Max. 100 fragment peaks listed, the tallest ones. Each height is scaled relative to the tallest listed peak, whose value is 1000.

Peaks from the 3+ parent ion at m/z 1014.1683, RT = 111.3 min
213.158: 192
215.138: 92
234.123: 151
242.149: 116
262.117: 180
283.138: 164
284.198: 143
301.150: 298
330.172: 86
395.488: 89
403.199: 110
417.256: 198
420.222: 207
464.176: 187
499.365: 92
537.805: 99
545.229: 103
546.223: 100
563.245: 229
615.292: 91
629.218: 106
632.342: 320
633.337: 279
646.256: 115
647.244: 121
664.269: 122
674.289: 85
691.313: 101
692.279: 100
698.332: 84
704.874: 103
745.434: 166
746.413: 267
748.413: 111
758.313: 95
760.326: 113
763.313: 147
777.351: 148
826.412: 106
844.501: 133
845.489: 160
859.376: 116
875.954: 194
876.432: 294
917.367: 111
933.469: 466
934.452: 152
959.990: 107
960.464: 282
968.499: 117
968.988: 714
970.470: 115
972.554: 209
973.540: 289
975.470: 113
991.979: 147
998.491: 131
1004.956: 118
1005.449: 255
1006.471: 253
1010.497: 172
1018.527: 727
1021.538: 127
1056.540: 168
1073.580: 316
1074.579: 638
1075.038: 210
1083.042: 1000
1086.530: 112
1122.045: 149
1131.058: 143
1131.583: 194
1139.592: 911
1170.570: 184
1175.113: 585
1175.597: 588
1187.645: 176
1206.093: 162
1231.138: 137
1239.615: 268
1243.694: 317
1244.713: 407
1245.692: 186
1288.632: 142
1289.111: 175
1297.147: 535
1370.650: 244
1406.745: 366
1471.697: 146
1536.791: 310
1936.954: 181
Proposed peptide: VSNFDEALEVANNTEYGLTGAVITN[Deamidated]NRK
Reliability: 90%
Modifications: deamidation on N25
Calculated mass: 3039.4785 Da
Precursor error: +1.5 ppm
Intensity explained: 59%
Cleavages seen: 17 of 27
Species: Bacillus atrophaeus
Precursor neutral mass: 3039.483 Da
Order taken from the database: V1-N3, N12-T14, E15-Y16, G17-L18, G20-A21, T24-N25, N26-K28
Peaks accounted for:
| m/z | ion |
|---|---|
| 417.256 | y3 |
| 633.337 | y5 |
| 746.413 | y6 |
| 845.489 | y7 |
| 973.540 | y9 |
| 1074.579 | y10 |
| 537.805 | y10^2 |
| 1244.713 | y12 |
| 1536.791 | y14 |
| 933.469 | y17^2 |
| 1936.954 | y18 |
| 968.988 | y18^2 |
| 1018.527 | y19^2 |
| 1083.042 | y20^2 |
| 1139.592 | y21^2 |
| 1175.113 | y22^2 |
| 1239.615 | y23^2 |
| 1297.147 | y24^2 |
| 1370.650 | y25^2 |
| 301.150 | b3 |
| 563.245 | b5 |
| 692.279 | b6 |
| 763.313 | b7 |
| 1005.449 | b9 |
| 959.990 | y18-H2O^2 |
| 960.464 | y18-NH3^2 |
| 1131.058 | y21-NH3^2 |
| 1231.138 | y23-NH3^2 |
| 1288.632 | y24-NH3^2 |
| 283.138 | b3-H2O |
| 545.229 | b5-H2O |
| 546.223 | b5-NH3 |
| 674.289 | b6-H2O |
| 859.376 | b8-NH3 |
| 1086.530 | b10-H2O |
| 213.158 | internal VI |
| 215.138 | internal LT |
| 234.123 | internal NF-CO |
| 262.117 | internal NF |
| 284.198 | internal AVI |
| 464.176 | internal SNFD |

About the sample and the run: The sample was prepared from Bacillus atrophaeus ATCC 9372. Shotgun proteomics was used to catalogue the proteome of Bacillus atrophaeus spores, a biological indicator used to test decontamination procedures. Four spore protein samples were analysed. Sample details: strain: ATCC 9372; material: spores; extract: SDS-PAGE single band, trypsin digest. Digestion enzyme: trypsin. The spectra were recorded on Q Exactive HF.